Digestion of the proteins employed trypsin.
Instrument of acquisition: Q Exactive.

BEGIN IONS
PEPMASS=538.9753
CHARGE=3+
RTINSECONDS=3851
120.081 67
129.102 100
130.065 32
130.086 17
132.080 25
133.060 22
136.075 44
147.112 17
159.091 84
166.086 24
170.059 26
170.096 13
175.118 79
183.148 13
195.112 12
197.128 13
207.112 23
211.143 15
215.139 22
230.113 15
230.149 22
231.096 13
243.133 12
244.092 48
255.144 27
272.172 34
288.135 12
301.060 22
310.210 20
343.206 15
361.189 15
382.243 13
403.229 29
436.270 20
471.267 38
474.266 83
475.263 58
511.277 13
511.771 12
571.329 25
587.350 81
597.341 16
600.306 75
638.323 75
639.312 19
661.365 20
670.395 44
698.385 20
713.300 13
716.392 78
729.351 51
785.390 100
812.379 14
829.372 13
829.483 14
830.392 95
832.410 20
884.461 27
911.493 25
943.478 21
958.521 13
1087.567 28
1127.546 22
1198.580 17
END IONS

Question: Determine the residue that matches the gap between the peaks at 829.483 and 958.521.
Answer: That is a gap of 129.038, so it matches glutamate (E) (residue mass 129.043).

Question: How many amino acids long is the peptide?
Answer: 14 amino acid residues.

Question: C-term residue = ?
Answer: Arginine [R].

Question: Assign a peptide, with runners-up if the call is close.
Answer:
#1 KGLTKEEIELAVER (99%)

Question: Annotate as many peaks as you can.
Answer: 175.118 -> y1 | 382.243 -> b4-H2O | 403.229 -> y3 | 474.266 -> y4 | 571.329 -> b10++ | 587.350 -> y5 | 698.385 -> y6-H2O | 716.392 -> y6 | 829.483 -> y7 | 958.521 -> y8 | 1087.567 -> y9

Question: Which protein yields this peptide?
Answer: Peroxisomal membrane protein PEX14 (MEDL_43298, A0A8S3TNN7), residues 54 to 67.